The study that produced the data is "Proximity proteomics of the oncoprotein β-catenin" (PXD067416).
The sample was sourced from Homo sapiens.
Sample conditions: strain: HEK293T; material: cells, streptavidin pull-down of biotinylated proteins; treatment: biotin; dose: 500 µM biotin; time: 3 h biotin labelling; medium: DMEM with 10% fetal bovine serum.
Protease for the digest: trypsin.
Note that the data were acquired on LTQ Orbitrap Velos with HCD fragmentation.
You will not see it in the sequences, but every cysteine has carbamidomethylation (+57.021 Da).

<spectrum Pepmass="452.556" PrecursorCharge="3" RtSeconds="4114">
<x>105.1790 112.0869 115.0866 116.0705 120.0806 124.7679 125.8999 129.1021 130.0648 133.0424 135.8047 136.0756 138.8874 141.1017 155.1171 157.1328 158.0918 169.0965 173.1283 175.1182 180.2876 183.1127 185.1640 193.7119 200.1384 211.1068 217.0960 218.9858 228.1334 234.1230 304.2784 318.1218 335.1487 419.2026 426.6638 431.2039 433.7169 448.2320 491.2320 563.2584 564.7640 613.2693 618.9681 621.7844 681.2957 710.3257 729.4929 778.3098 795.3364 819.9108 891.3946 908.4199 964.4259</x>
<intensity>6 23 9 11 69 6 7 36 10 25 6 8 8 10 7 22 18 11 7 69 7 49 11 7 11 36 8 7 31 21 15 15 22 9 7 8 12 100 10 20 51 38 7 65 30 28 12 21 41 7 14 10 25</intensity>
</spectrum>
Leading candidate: LNFDRFDICR
Posterior probability: 0.99
Modifications: only the fixed ones
Calculated monoisotopic mass: 1354.6452 Da
Explained intensity: 63%
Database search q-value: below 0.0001
Source protein: TATA-binding protein-associated factor 172 (BTAF1, O14981)
Protein positions: 101-110
Taxon: Homo sapiens
Measured neutral mass: 1354.646 Da
Order not shown by the fragments: none
Ion assignments: 112.09 (immonium R-NH3); 120.08 (immonium F); 133.04 (immonium C(cam)); 158.09 (y1-NH3); 175.12 (y1); 200.14 (a2); 211.11 (b2-NH3); 228.13 (b2); 318.12 (y2-NH3); 335.15 (y2); 419.20 (FDR internal); 431.20 (y3-NH3); 433.72 (y6²⁺); 448.23 (y3); 491.23 (y7²⁺); 563.26 (y4); 564.76 (y8²⁺); 613.27 (y9-NH3²⁺); 621.78 (y9²⁺); 710.33 (y5); 891.39 (b7-NH3); 908.42 (b7); 964.43 (y7-NH3)